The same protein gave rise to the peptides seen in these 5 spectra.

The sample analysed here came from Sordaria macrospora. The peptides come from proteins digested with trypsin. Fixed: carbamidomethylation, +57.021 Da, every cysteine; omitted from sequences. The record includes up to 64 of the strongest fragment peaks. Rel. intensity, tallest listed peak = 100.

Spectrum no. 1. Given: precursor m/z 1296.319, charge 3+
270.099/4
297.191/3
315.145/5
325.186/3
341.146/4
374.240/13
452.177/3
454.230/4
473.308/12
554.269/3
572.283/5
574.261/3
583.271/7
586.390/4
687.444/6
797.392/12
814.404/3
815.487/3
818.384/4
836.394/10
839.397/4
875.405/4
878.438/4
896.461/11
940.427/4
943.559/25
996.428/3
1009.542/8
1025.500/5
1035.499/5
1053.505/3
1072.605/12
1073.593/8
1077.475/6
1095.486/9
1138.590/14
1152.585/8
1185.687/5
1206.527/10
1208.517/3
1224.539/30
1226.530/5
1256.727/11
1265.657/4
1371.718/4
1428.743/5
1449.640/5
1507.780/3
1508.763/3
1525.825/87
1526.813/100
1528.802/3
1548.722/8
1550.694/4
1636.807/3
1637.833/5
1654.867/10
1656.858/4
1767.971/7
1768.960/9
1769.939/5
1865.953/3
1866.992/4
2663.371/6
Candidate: EGYKNMLCVEPGAVGTWQVLEPGDALEGAQTIVLGGK
P(correct): 99%
Ions assigned:
1525.825,y_16
1224.539,b_10
943.559,y_10
374.240,y_4
1072.605,y_11
473.308,y_5
1256.727,y_13
1206.527,b_10-H2O
836.394,b_7
1654.867,y_17
1095.486,b_9
1548.722,b_14
583.271,int PGDALE
1767.971,y_18
687.444,y_7
2663.371,y_27
1077.475,b_9-H2O
315.145,int WQ
1449.640,b_13
1637.833,y_17-NH3
1185.687,y_12
1428.743,y_15
341.146,int PGDA
818.384,b_7-H2O
454.230,int PGDAL
586.390,y_6
1866.992,y_19
325.186,int PGAV
574.261,b_5-H2O
815.487,y_8
996.428,b_8

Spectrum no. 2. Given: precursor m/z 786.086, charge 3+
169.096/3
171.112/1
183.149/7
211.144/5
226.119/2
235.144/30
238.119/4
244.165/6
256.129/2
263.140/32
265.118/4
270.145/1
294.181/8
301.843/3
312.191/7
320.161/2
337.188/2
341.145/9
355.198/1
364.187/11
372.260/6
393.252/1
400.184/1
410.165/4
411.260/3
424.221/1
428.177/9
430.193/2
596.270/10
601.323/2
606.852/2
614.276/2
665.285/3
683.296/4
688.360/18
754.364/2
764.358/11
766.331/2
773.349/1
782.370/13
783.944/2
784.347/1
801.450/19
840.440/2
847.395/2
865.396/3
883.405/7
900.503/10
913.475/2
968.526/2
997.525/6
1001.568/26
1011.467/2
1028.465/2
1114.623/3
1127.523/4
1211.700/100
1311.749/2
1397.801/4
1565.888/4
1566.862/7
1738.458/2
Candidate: VYTPAGDSPASVPITVLSNDKPK
P(correct): 99%
Ions assigned:
1211.700,y_11
263.140,b_2
235.144,a_2
1001.568,y_9
801.450,y_7
688.360,y_6
364.187,b_3
900.503,y_8
428.177,int PAGDS
341.145,int PAGD
294.181,int PIT-H2O
183.149,int PI-CO
312.191,int PIT
372.260,y_3
244.165,y_2
211.144,int PI
1397.801,y_13
265.118,int YT
1565.888,y_15
1127.523,b_12-H2O
238.119,int SPA-H2O
169.096,int PA
411.260,int VPIT
430.193,int LSND
226.119,int PAG
1028.465,b_11-H2O
256.129,int SPA
601.323,y_5
773.349,b_8-H2O
355.198,int PASV
270.145,int TPA

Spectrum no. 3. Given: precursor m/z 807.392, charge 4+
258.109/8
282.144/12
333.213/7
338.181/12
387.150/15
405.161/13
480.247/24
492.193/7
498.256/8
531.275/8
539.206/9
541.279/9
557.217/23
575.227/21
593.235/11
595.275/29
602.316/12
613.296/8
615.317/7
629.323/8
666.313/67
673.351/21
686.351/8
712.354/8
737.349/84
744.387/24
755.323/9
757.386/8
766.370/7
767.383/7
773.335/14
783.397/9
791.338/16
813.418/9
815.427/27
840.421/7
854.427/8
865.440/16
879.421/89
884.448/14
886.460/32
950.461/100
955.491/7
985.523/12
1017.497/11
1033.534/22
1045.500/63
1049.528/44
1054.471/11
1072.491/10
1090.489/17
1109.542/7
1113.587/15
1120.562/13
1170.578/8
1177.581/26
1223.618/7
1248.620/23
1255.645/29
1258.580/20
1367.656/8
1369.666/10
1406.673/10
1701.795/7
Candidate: STSESTPTPTTPAFAATATSAAGAVAAAAADM(ox)SVK
P(correct): 99%
Ions assigned:
950.461,y_10
879.421,y_9
737.349,y_7
666.313,y_6
1049.528,y_11
886.460,y_10-CH4SO
595.275,y_5
815.427,y_9-CH4SO
1177.581,y_13
480.247,y_4
744.387,y_8-CH4SO
1248.620,y_14
673.351,y_7-CH4SO
575.227,b_6-H2O
1258.580,b_13
1090.489,b_11
791.338,b_8
387.150,b_4-H2O
1113.587,y_13-CH4SO
773.335,b_8-H2O
1120.562,y_12
405.161,b_4
602.316,y_6-CH4SO
985.523,y_11-CH4SO
593.235,b_6
1072.491,b_11-H2O
1406.673,y_16
531.275,y_5-CH4SO
258.109,b_3-H2O
498.256,int PTPTT
840.421,y_19²⁺
1701.795,b_18-H2O
492.193,b_5
615.317,int PTTPAF
333.213,y_3

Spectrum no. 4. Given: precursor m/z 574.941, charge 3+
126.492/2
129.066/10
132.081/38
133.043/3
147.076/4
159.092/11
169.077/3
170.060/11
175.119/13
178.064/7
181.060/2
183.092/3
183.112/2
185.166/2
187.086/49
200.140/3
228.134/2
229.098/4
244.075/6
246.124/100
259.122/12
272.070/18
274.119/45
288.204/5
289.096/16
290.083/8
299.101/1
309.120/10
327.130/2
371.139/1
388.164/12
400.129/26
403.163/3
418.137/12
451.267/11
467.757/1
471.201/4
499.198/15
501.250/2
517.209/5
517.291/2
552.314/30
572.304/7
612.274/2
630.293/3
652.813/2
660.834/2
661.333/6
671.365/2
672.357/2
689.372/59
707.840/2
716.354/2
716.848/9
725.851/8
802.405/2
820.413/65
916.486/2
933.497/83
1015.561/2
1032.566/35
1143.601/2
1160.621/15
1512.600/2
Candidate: SWECQVLMHTYLR
P(correct): 99%
Ions assigned:
246.124,a_2
933.497,y_7
820.413,y_6
689.372,y_5
274.119,b_2
1032.566,y_8
552.314,y_4
400.129,int ECQ-H2O
272.070,int EC-H2O
289.096,int CQ
1160.621,y_9
175.119,y_1
418.137,int ECQ
388.164,int CQV
159.092,imm. W
451.267,y_3
290.083,int EC
572.304,y_9-NH3²⁺
517.209,int ECQV
288.204,y_2
200.140,int QV-CO
133.043,imm. C(cam)
403.163,b_3
671.365,y_5-H2O
1143.601,y_9-NH3
660.834,y_10²⁺
802.405,y_6-H2O
501.250,int CQVL
716.354,y_11-H2O²⁺
228.134,int QV

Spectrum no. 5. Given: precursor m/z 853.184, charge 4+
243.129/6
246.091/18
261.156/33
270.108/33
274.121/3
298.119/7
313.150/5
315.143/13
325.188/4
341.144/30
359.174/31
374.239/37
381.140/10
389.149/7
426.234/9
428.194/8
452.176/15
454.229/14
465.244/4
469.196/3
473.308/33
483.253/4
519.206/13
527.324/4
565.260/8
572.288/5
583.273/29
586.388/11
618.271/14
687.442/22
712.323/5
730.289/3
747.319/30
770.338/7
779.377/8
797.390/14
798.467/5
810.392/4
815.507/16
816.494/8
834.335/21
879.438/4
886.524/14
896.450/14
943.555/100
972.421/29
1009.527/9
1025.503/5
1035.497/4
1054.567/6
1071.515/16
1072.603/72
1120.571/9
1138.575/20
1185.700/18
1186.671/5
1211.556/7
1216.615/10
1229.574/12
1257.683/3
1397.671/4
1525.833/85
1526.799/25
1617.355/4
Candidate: NMLCVEPGAVGTWQVLEPGDALEGAQTIVLGGK
P(correct): 99%
Ions assigned:
943.555,y_10
1525.833,y_16
1072.603,y_11
374.239,y_4
270.108,int PGD
473.308,y_5
261.156,y_3
359.174,b_3
341.144,int PGDA
747.319,b_6
583.273,int PGDALE
972.421,b_9
687.442,y_7
1185.700,y_12
246.091,b_2
1071.515,b_10
815.507,y_8
454.229,int PGDAL
618.271,b_5
886.524,y_9
519.206,b_4
315.143,int WQ
1229.574,b_12
586.388,y_6
1211.556,b_12-H2O
389.149,int CVE
798.467,y_8-NH3
325.188,int PGAV
483.253,int PGAVGT
730.289,b_6-NH3
274.121,int LC

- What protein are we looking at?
  Glucose-6-phosphate 1-epimerase (SMACR_04833, A0A8S8ZRA4).

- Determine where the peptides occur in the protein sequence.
  STSESTPTPTTPAFAATATSAAGAVAAAAADMSVK (117-151), SWECQVLMHTYLR (199-211), VYTPAGDSPASVPITVLSNDKPK (255-277), EGYKNMLCVEPGAVGTWQVLEPGDALEGAQTIVLGGK (308-344), NMLCVEPGAVGTWQVLEPGDALEGAQTIVLGGK (312-344).

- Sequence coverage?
  Coverage = 108/346 residues = 31%.